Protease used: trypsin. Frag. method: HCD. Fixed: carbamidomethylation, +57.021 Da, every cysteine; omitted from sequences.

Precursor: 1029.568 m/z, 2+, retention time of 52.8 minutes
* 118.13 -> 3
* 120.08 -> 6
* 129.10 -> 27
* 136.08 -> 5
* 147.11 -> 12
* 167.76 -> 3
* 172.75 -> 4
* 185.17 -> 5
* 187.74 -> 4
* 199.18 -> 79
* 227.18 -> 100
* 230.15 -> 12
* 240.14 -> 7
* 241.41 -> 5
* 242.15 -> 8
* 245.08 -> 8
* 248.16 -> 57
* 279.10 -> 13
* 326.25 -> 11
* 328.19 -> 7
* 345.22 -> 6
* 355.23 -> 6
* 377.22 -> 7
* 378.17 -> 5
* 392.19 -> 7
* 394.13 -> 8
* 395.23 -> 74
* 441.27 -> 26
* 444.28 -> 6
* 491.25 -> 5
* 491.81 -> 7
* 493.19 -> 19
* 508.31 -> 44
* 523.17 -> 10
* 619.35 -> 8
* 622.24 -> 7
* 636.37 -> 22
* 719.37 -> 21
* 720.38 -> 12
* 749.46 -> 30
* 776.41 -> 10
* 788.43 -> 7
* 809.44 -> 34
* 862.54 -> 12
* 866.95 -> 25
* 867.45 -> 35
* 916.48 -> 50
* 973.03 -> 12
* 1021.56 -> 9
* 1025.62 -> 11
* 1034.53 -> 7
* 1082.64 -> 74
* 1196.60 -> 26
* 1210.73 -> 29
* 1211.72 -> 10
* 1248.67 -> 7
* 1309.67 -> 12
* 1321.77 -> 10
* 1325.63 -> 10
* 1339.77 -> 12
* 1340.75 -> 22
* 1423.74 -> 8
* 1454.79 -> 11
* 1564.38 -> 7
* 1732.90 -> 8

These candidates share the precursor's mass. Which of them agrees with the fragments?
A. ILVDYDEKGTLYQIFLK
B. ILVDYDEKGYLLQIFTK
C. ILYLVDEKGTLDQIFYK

Answer: B, ILVDYDEKGYLLQIFTK.

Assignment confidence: 99%
Interpreted peaks:
| m/z | ion |
|---|---|
| 120.08 | imm(F) |
| 129.10 | y1-H2O |
| 136.08 | imm(Y) |
| 147.11 | y1 |
| 199.18 | a2 |
| 227.18 | b2 |
| 230.15 | y2-H2O |
| 242.15 | int(LQ) |
| 245.08 | int(DE) |
| 248.16 | y2 |
| 279.10 | int(DY) |
| 326.25 | b3 |
| 328.19 | int(LVD) |
| 355.23 | int(LLQ) |
| 377.22 | y3-H2O |
| 378.17 | int(VDY) |
| 394.13 | int(DYD) |
| 395.23 | y3 |
| 441.27 | b4 |
| 491.25 | int(LVDY) |
| 508.31 | y4 |
| 523.17 | int(DYDE) |
| 619.35 | y5-NH3 |
| 636.37 | y5 |
| 719.37 | b6 |
| 749.46 | y6 |
| 809.44 | y13++ |
| 862.54 | y7 |
| 866.95 | y14++ |
| 867.45 | y14++ M+1 |
| 916.48 | y15++ |
| 973.03 | y16++ |
| 1025.62 | y8 |
| 1082.64 | y9 |
| 1196.60 | b10 |
| 1210.73 | y10 |
| 1309.67 | b11 |
| 1321.77 | y11-H2O |
| 1339.77 | y11 |
| 1454.79 | y12 |
| 1732.90 | y14 |